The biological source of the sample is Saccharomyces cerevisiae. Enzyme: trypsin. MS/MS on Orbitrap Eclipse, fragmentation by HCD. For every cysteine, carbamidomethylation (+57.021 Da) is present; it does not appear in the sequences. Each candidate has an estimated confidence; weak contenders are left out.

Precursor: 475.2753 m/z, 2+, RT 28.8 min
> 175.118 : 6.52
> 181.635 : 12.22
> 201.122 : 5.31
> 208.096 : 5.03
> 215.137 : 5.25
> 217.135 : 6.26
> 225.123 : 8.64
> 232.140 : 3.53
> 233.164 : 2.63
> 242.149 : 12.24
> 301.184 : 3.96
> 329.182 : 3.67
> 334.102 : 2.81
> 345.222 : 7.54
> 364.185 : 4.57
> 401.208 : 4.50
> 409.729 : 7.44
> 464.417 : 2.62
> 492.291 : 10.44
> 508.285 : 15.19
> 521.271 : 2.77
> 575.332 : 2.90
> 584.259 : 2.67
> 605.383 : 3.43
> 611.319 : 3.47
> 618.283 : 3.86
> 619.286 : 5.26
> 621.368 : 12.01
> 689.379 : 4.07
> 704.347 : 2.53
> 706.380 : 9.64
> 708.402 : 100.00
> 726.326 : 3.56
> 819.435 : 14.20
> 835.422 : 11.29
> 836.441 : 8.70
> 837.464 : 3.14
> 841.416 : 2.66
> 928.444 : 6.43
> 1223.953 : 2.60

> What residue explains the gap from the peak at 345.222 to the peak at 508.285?
The distance between the peaks is 163.063, which fits the residue mass of tyrosine (Y), 163.063.

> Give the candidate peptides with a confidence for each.
LQSLYIGR
Probability: 99%

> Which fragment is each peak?
175.118	y1
201.122	SL internal
225.123	b2-NH3
232.140	y2
242.149	b2
301.184	a3
329.182	b3
345.222	y3
364.185	SLY internal
409.729	y7-H2O++
508.285	y4
621.368	y5
708.402	y6
819.435	y7-NH3

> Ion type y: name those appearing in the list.
y1, y2, y3, y4, y5 and y6.